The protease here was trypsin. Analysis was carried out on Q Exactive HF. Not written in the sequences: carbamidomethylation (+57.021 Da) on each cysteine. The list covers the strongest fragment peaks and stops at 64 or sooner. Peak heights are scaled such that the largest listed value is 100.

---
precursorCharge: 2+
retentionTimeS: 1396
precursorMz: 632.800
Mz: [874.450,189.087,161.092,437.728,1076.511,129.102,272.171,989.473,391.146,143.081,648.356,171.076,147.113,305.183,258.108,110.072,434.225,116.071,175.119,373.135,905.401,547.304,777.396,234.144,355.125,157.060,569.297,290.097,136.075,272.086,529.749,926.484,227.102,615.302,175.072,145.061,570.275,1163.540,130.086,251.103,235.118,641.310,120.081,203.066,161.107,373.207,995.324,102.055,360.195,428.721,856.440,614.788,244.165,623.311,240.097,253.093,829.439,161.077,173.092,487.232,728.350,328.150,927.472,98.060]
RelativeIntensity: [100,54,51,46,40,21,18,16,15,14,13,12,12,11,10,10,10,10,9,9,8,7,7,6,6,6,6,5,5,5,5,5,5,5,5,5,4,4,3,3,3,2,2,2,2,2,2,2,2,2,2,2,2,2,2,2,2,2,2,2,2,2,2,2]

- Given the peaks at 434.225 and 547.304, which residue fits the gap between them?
  gap=113.079; residue=leucine or isoleucine (L/I); residue mass=113.084

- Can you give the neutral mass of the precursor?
  Mass (neutral) 1263.585 Da, computed as (m/z − 1.00728) × 2.

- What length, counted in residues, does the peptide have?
  Its length is 12 residues.

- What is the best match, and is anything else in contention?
  TSSDPETLEASK, probability 0.99

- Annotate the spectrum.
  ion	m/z
y1	147.11
y2	234.14
y3	305.18
y4	434.23
y5	547.30
y6	648.36
y7	777.40
y8	874.45
y8 2+	437.73
y9	989.47
y10	1076.51
y11	1163.54
b2	189.09
b4	391.15
y1-H2O	129.10
y1-NH3	130.09
y8-H2O	856.44
y8-H2O 2+	428.72
y10-H2O 2+	529.75
b2-H2O	171.08
b3-H2O	258.11
b4-H2O	373.14
a2	161.09
SS-H2O internal	157.06
SS internal	175.07
SD internal	203.07
PE internal	227.10
SSD-H2O internal	272.09
SSD internal	290.10
PET internal	328.15
PETLE internal	570.28
PETLEA internal	641.31
Imm-E	102.06